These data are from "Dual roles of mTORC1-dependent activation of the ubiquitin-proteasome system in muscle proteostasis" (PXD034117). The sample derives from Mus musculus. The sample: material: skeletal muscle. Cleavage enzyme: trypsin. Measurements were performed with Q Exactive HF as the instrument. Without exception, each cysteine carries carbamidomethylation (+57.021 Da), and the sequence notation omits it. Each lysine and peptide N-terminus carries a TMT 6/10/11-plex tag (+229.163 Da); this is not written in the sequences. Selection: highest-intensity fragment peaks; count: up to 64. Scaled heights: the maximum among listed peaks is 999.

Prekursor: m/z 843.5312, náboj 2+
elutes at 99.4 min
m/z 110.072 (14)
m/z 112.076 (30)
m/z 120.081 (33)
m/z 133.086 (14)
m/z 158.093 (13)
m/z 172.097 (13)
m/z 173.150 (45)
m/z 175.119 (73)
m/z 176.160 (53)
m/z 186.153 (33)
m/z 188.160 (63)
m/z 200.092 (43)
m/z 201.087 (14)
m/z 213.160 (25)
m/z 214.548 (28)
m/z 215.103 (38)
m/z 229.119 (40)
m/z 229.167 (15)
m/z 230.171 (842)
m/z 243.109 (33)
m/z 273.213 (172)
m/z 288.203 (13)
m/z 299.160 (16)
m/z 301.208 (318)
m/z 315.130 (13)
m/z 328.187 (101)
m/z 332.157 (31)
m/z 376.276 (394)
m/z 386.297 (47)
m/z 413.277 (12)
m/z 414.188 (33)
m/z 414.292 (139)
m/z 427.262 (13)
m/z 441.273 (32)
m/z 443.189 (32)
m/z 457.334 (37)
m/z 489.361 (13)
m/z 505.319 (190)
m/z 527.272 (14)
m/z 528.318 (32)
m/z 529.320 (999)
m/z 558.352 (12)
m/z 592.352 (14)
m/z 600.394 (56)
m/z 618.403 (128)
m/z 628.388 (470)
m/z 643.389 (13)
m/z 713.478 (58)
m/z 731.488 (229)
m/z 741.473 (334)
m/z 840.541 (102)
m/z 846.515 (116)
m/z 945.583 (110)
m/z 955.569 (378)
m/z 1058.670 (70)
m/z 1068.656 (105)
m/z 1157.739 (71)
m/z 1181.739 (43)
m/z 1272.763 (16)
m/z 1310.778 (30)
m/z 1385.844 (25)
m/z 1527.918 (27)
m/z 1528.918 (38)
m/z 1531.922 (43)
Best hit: ALDVIVDLLEK
Assignment confidence: 99%
Mods: only the fixed ones
Formula: C72[13C]8H138N14[15N]2O22
Monoisotopic mass: 1685.0381 Da
Cleavages seen: 10 of 10
Protein's organism: Mus musculus
Fragment matches:
* 213.160 = internal-VI
* 215.103 = internal-DV
* 229.119 = internal-LD
* 230.171 = tag ion
* 273.213 = a1+
* 301.208 = b1+
* 328.187 = internal-LDV
* 376.276 = y1+
* 386.297 = a2+
* 414.292 = b2+
* 441.273 = internal-LDVI
* 505.319 = y2+
* 529.320 = b3+
* 600.394 = y3-H2O+
* 618.403 = y3+
* 628.388 = b4+
* 713.478 = y4-H2O+
* 731.488 = y4+
* 741.473 = b5+
* 840.541 = b6+
* 846.515 = y5+
* 945.583 = y6+
* 955.569 = b7+
* 1058.670 = y7+
* 1068.656 = b8+
* 1157.739 = y8+
* 1181.739 = b9+
* 1272.763 = y9+
* 1310.778 = b10+
* 1385.844 = y10+